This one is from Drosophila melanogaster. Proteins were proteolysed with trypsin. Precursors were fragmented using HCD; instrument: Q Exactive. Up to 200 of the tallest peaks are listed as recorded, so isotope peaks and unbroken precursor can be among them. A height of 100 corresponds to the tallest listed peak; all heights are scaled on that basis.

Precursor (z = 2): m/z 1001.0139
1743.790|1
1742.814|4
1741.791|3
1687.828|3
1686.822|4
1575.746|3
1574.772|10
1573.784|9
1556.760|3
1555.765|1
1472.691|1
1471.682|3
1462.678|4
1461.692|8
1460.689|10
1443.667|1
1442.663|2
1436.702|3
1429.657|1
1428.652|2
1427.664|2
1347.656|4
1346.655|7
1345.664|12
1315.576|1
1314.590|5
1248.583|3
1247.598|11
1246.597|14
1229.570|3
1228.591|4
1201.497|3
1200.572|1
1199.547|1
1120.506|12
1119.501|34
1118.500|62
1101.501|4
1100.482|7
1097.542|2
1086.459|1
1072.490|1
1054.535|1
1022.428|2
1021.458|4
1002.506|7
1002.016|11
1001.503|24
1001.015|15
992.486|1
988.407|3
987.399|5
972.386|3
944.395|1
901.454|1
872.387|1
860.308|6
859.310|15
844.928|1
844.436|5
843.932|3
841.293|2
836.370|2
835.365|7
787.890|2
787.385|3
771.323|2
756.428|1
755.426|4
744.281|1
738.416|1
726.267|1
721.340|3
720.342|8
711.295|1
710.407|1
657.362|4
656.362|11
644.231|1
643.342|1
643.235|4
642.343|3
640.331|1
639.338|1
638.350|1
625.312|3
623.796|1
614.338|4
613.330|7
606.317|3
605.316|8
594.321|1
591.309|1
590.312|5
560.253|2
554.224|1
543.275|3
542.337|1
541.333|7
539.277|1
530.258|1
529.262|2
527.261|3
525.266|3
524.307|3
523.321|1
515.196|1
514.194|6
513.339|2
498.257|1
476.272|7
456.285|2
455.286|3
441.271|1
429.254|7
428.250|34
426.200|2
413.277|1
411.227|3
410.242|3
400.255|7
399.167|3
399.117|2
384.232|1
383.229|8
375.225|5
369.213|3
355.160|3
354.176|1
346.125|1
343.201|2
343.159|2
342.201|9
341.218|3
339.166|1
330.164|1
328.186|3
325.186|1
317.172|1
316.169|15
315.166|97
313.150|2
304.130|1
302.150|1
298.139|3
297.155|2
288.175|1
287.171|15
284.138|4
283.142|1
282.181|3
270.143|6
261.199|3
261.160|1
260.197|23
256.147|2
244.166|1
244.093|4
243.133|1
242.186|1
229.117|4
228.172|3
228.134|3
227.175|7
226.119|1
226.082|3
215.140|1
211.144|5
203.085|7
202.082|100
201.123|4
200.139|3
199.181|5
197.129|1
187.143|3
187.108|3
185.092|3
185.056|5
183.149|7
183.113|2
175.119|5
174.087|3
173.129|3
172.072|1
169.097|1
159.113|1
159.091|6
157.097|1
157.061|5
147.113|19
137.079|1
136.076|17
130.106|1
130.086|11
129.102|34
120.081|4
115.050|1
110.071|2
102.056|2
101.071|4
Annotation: [(102.06, "Imm-E"), (129.10, "y1-H2O"), (130.09, "y1-NH3"), (130.11, "y1-H2O+i"), (147.11, "y1"), (159.09, "Imm-W"), (174.09, "a2"), (185.06, "b2-NH3"), (199.18, "internal II-CO"), (200.14, "internal NI-CO"), (201.12, "internal LD-CO"), (202.08, "b2"), (203.09, "b2+i"), (227.18, "internal II"), (228.13, "internal NI"), (228.17, "internal VK"), (229.12, "internal LD"), (242.19, "y2-H2O"), (256.15, "internal PW-CO"), (260.20, "y2"), (261.20, "y2+i"), (284.14, "internal PW"), (287.17, "a3"), (288.18, "a3+i"), (297.16, "b3-H2O"), (298.14, "b3-NH3"), (315.17, "b3"), (316.17, "b3+i"), (317.17, "b3+2i"), (328.19, "internal LDV"), (330.16, "internal TDL"), (341.22, "internal NII"), (342.20, "internal ILD"), (343.20, "internal ILD+i"), (346.13, "internal DET"), (375.23, "y3"), (399.17, "internal PWD"), (400.26, "a4"), (410.24, "b4-H2O"), (411.23, "b4-NH3"), (428.25, "b4"), (429.25, "b4+i"), (441.27, "internal ILDV"), (455.29, "internal IILD"), (456.29, "internal LDVK"), (476.27, "y4"), (513.34, "a5"), (514.19, "internal PWDD"), (515.20, "internal PWDD+i"), (523.32, "b5-H2O"), (524.31, "b5-NH3"), (527.26, "internal KPWD"), (541.33, "b5"), (542.34, "b5+i"), (605.32, "y5"), (606.32, "y5+i"), (623.80, "y10²⁺"), (638.35, "b6-H2O"), (639.34, "b6-NH3"), (643.24, "internal PWDDE"), (656.36, "b6"), (657.36, "b6+i"), (720.34, "y6"), (721.34, "y6+i"), (744.28, "internal PWDDET"), (755.43, "b7"), (756.43, "b7+i"), (787.39, "y13²⁺"), (787.89, "y13²⁺+i"), (835.37, "y7"), (836.37, "y7+i"), (843.93, "y14²⁺"), (844.44, "y14²⁺+i"), (1001.02, "p²⁺"), (1100.48, "y9-H2O"), (1118.50, "y9"), (1119.50, "y9+i"), (1120.51, "y9+2i"), (1228.59, "y10-H2O"), (1229.57, "y10-NH3"), (1246.60, "y10"), (1247.60, "y10+i"), (1345.66, "y11"), (1460.69, "y12"), (1461.69, "y12+i"), (1555.77, "y13-H2O"), (1556.76, "y13-NH3"), (1573.78, "y13")]
Assignment: SNIILDVKPWDDETDLK
Est. probability: 0.99
Formula: C89H141N21O31
Precursor mass error: +1.5 ppm
Bonds covered: 14 of 16
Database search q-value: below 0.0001
Protein match: Probable elongation factor 1-delta (eEF1delta, Q9VL18)
Position in protein: 171-187
Organism: Drosophila melanogaster
Neutral mass: 2000.013 Da